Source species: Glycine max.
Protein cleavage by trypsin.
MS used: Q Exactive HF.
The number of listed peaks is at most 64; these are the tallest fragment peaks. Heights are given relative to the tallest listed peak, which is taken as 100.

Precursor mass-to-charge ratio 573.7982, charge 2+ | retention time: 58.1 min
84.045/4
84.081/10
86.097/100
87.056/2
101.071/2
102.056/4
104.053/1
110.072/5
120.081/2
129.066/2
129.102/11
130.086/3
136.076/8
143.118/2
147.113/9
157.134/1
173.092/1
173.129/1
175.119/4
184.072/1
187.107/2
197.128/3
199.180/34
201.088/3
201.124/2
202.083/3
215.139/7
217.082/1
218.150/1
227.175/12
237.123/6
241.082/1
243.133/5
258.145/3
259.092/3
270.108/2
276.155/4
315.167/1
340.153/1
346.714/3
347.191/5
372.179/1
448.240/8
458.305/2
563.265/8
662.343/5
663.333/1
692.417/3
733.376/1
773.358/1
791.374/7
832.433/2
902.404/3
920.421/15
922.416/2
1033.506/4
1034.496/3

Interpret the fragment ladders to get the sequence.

The neutral mass of the precursor (m/z 573.7982, 2+) is 1145.582 Da.

y fragments, read from the C-terminus, starting with one water and one proton (19.018):
y1 147.113: +128.095 = K
y2 276.155: +129.042 = E
y3 347.191: +71.036 = A
y4 448.240: +101.049 = T
y5 563.265: +115.025 = D
y6 662.343: +99.078 = V
y7 791.374: +129.031 = E
y8 920.421: +129.047 = E
y9 1033.506: +113.085 = L/I
Subtract the last y ion from the whole peptide (MH+): 113.08 = L/I

The peptide assignment is ILEEVDTAEK, for which the calculated mass is 1145.582 Da. Note that the steps do not separate L from I.

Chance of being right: 0.99
Peak labels:
mz,ion
86.097,imm(L/I)
199.180,a2
920.421,y8
227.175,b2
129.102,y1-H2O
84.081,imm(K-NH3)
147.113,y1
448.240,y4
563.265,y5
791.374,y7
215.139,internal LE-CO
347.191,y3
662.343,y6
243.133,internal LE
276.155,y2
102.056,imm(E)
84.045,imm(E-H2O)
1033.506,y9
259.092,internal EE
130.086,y1-NH3
201.088,internal AE
902.404,y8-H2O
258.145,y2-H2O
173.092,internal TA
217.082,internal DT
372.179,internal LEE
773.358,y7-H2O
241.082,internal EE-H2O